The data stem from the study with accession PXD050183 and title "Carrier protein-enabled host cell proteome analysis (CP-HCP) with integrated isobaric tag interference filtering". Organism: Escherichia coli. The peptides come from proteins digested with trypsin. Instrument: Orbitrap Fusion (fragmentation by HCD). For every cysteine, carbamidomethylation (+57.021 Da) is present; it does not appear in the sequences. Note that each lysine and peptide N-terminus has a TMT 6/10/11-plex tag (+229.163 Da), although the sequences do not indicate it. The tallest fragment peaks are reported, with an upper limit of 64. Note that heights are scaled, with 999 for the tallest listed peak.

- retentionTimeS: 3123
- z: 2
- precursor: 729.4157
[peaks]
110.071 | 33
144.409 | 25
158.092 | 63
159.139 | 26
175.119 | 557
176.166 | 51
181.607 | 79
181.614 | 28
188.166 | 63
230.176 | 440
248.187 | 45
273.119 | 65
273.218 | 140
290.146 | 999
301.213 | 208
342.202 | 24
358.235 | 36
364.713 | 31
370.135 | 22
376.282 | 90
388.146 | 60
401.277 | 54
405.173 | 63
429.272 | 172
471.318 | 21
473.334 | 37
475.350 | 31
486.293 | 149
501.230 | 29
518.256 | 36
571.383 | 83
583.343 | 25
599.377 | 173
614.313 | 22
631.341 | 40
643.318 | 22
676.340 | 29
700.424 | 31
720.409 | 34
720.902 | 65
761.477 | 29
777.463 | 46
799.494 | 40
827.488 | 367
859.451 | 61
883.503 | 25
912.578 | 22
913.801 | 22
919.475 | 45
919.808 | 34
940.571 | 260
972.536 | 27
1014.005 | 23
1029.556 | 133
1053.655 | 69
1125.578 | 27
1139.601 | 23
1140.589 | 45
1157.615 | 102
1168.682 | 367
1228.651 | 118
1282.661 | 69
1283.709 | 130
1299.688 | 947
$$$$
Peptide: AQGIEVLLDDR, 99%
Modifications: only the fixed ones
Calculated monoisotopic mass: 1456.8088 Da
Precursor mass error: +5.5 ppm
Matched intensity: 62%
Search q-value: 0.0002
From protein: Proline--tRNA ligase (proS, Q8X8W2)
Protein positions: 502-512
Taxon: Escherichia coli
Peak assignments:
158.092 → y1-NH3
175.119 → y1
273.119 → y2-NH3
290.146 → y2
301.213 → b1
342.202 → IEV internal
388.146 → y3-NH3
401.277 → a2
405.173 → y3
429.272 → b2
486.293 → b3
501.230 → y4-NH3
518.256 → y4
599.377 → b4
614.313 → y5-NH3
631.341 → y5
720.409 → precursor-H2O++
720.902 → precursor-NH3++
799.494 → a6
827.488 → b6
859.451 → y7
912.578 → a7
940.571 → b7
972.536 → y8
1029.556 → y9
1053.655 → b8
1139.601 → y10-H2O
1140.589 → y10-NH3
1157.615 → y10
1168.682 → b9
1283.709 → b10